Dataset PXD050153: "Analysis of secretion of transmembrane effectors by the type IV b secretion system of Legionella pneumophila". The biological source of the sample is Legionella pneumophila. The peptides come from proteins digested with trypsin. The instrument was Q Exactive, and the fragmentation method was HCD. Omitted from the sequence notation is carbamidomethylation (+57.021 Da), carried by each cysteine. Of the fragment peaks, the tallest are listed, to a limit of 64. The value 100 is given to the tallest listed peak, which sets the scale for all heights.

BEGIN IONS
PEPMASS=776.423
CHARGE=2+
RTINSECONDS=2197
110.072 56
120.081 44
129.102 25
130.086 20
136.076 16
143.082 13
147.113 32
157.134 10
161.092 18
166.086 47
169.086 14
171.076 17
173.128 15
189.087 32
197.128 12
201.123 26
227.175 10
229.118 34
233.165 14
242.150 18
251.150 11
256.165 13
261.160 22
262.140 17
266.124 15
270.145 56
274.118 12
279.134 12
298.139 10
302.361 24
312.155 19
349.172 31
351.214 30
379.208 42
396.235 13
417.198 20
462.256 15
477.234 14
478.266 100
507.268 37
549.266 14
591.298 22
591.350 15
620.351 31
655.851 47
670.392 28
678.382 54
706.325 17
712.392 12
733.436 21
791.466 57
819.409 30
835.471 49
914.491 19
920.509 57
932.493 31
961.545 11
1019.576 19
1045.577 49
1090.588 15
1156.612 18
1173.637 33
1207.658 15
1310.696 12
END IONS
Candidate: GALHQLILDELSDK (confident, 99%)
Monoisotopic mass: 1550.8304 Da
Bonds covered: 12 of 13
Measured neutral mass: 1550.831 Da
Ions assigned:
m/z 147.113: y1
m/z 262.140: y2
m/z 349.172: y3
m/z 462.256: y4
m/z 591.298: y5
m/z 706.325: y6
m/z 819.409: y7
m/z 932.493: y8
m/z 1045.577: y9
m/z 1173.637: y10
m/z 1310.696: y11
m/z 655.851: y11^2
m/z 712.392: y12^2
m/z 242.150: b3
m/z 379.208: b4
m/z 507.268: b5
m/z 620.351: b6
m/z 733.436: b7
m/z 961.545: b9
m/z 1090.588: b10
m/z 129.102: y1-H2O
m/z 130.086: y1-NH3
m/z 914.491: y8-H2O
m/z 1156.612: y10-NH3
m/z 351.214: a4
m/z 110.072: H immonium